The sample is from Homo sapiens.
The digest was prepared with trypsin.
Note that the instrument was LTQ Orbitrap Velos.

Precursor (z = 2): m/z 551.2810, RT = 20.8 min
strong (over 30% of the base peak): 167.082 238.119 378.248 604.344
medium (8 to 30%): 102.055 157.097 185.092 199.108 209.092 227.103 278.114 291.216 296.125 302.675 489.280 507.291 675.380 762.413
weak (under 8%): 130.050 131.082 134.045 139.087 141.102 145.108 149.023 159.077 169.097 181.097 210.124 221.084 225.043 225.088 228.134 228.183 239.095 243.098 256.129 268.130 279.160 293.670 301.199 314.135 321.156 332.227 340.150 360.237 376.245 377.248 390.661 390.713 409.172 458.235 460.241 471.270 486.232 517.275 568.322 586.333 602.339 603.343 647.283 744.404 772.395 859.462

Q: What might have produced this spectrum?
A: [Acetyl]-AEPSAPESK[iTRAQ4plex] (confidence 99%)

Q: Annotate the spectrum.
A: y1 +K[iTRAQ4plex] = 291.22, y2 +S = 378.25, y3 +E = 507.29, y4 +P = 604.34, y4(2+) = 302.68, y5 +A = 675.38, y6 +S = 762.41, y7 +P = 859.46, b2 +[Acetyl]-AE = 243.10, b3 +P = 340.15, y2-H2O = 360.24, y3-H2O = 489.28, y4-H2O = 586.33, y4-H2O(2+) = 293.67, y6-H2O = 744.40, b2-H2O = 225.09, b4-H2O = 409.17, internal-SA-CO = 131.08, internal-AP-CO = 141.10, internal-PS-CO = 157.10, internal-SA = 159.08, internal-PS-H2O = 167.08, internal-AP = 169.10, internal-PS = 185.09, internal-EP-CO = 199.11, internal-EP-H2O = 209.09, internal-EP = 227.10, internal-PSA-H2O = 238.12, internal-PSA = 256.13, internal-EPS-H2O = 296.13, internal-EPS = 314.14, imm. E = 102.06

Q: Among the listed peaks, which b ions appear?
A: b2 and b3.